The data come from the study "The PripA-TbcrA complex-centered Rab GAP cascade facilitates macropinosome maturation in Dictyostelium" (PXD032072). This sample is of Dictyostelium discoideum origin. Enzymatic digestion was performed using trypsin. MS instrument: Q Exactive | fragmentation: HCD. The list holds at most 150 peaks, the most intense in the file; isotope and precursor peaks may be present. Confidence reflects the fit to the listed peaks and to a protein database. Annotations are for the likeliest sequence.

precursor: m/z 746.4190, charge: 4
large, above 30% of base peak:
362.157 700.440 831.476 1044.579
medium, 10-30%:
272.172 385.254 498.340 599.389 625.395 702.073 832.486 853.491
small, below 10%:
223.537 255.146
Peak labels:
  255.146 y2-NH3
  272.172 y2
  385.254 y3
  498.340 y4
  599.389 y5
  625.395 b6
  700.440 y6
  831.476 y7
  832.486 y7 M+1
  853.491 b8
  1044.579 y10
Candidates, best first:
1. VADLLLLDVAPLSM[Oxidation]GLETAGGVMTTLIPR, 0.45
2. VADILLLDVAPLSM[Oxidation]GLETAGGVMTTLIPR, 0.45